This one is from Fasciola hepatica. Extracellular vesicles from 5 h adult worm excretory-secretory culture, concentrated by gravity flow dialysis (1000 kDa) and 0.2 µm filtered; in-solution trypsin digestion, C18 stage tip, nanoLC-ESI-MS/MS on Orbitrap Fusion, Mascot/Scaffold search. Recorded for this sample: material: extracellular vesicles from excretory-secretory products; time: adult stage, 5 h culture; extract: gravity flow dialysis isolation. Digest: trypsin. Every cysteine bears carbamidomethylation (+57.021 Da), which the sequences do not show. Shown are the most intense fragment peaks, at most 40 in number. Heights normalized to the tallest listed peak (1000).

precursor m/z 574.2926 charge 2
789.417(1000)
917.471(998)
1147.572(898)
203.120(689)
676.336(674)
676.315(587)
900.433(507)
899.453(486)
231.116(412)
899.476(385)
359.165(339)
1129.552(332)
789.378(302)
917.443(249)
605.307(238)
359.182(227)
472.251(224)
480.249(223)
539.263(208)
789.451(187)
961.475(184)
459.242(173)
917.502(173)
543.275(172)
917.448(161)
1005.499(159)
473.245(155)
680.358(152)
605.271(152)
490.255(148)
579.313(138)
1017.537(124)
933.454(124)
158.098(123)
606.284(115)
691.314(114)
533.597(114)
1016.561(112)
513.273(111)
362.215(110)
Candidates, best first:
- MVQLADQSQK (high)
Formula: C47H82N14O17S | Calculated mass: 1146.5703 Da | Mass error: +0.3 ppm | Explained intensity: 48% | Backbone bonds with an ion: 5 of 9 | Protein match: Synaptosomal-associated protein 25 (D915_003607, A0A4E0RUA2) | Organism: Fasciola hepatica | Neutral mass: 1146.571 Da | Order not shown by the fragments: A5-D6, Q7-K10
Peak identities:
789.417(1000) <y7>
917.471(998) <y8>
1147.572(898) <n/a>
203.120(689) <a2>
676.336(674) <y6>
676.315(587) <n/a>
900.433(507) <y8-NH3>
899.453(486) <y8-H2O>
231.116(412) <b2>
899.476(385) <n/a>
359.165(339) <n/a>
1129.552(332) <n/a>
789.378(302) <n/a>
917.443(249) <n/a>
605.307(238) <n/a>
359.182(227) <b3>
472.251(224) <b4>
480.249(223) <n/a>
539.263(208) <n/a>
789.451(187) <n/a>
961.475(184) <n/a>
459.242(173) <y8++>
917.502(173) <n/a>
543.275(172) <n/a>
917.448(161) <n/a>
1005.499(159) <n/a>
473.245(155) <y4-NH3>
680.358(152) <n/a>
605.271(152) <n/a>
490.255(148) <y4>
579.313(138) <n/a>
1017.537(124) <n/a>
933.454(124) <n/a>
158.098(123) <n/a>
606.284(115) <n/a>
691.314(114) <n/a>
533.597(114) <n/a>
1016.561(112) <y9>
513.273(111) <n/a>
362.215(110) <n/a>